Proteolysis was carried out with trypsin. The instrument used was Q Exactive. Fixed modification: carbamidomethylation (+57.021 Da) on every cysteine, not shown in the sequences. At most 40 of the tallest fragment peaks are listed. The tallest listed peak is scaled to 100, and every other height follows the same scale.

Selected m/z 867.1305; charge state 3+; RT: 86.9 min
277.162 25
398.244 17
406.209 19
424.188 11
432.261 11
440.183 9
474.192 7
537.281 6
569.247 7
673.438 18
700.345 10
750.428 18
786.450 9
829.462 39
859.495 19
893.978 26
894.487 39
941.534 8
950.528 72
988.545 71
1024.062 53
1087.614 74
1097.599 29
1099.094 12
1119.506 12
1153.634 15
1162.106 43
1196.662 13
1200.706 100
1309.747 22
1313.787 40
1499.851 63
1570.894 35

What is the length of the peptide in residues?
Peptide length = 23 residues.

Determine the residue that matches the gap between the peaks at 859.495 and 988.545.
A residue mass of 129.043, that of glutamate (E), matches the observed gap of 129.050.

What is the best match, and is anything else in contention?
LYEFFLESAGEILVEADKLGISR
Probability correct: 99%

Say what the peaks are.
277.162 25 ?
398.244 17 ?
406.209 19 ?
424.188 11 EFF internal
432.261 11 y4
440.183 9 YEF internal
474.192 7 ?
537.281 6 ?
569.247 7 ?
673.438 18 y6
700.345 10 b5
750.428 18 y14^2
786.450 9 ?
829.462 39 y16^2
859.495 19 y8
893.978 26 y17^2
894.487 39 y17^2 13C
941.534 8 y18-H2O^2
950.528 72 y18^2
988.545 71 y9
1024.062 53 y19^2
1087.614 74 y10
1097.599 29 y20^2
1099.094 12 ?
1119.506 12 ?
1153.634 15 ?
1162.106 43 y21^2
1196.662 13 ?
1200.706 100 y11
1309.747 22 ?
1313.787 40 y12
1499.851 63 y14
1570.894 35 y15

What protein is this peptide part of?
Allene oxide synthase, chloroplastic (CYP74A, Q96242), residues 285 to 307.